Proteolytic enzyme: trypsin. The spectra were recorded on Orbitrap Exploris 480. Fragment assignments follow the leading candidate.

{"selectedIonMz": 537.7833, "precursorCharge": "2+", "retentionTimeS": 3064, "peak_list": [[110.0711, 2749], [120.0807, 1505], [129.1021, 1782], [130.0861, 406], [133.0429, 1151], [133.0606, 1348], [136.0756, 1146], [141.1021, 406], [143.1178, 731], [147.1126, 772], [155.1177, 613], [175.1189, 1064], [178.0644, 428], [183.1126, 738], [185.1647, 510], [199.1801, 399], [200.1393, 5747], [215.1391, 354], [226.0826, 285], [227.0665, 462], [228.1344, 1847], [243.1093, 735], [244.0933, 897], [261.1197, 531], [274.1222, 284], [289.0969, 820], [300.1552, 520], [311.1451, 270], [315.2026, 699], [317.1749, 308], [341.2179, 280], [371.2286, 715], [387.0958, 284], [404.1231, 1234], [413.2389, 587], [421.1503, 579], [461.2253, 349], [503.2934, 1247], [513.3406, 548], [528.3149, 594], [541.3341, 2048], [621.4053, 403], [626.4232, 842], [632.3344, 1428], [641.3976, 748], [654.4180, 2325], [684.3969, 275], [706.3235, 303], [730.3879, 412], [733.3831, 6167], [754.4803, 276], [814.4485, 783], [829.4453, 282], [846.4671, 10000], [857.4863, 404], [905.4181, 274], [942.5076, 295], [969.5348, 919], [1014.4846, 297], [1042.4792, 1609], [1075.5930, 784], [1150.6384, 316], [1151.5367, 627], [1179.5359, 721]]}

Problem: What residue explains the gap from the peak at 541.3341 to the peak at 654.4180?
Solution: That is a gap of 113.0839, so it matches leucine or isoleucine (L/I) (residue mass 113.0841).

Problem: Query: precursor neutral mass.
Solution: 1073.552 Da, obtained as 2 × (m/z − 1.00728).

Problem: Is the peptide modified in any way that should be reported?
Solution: Yes. Mods: carbamidomethylation on C7.

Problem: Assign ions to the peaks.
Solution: 133.0606 -> y(1) +N; 261.1197 -> y(2) +Q; 421.1503 -> y(3) +C[+57.0215]; 371.2286 -> b(3) +KLE; 541.3341 -> b(5) +GL; 654.4180 -> b(6) +I; 814.4485 -> b(7) +C[+57.0215]; 942.5076 -> b(8) +Q; 243.1093 -> y(2)-H2O; 244.0933 -> y(2)-NH3; 404.1231 -> y(3)-NH3; 513.3406 -> a(5); 626.4232 -> a(6); 133.0429 -> imm C(cam)

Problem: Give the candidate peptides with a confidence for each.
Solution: KLEGLIC[+57.0215]QN (0.99)

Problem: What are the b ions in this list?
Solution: b3, b5, b6, b7 and b8.

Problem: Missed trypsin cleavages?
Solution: 1, namely after K1.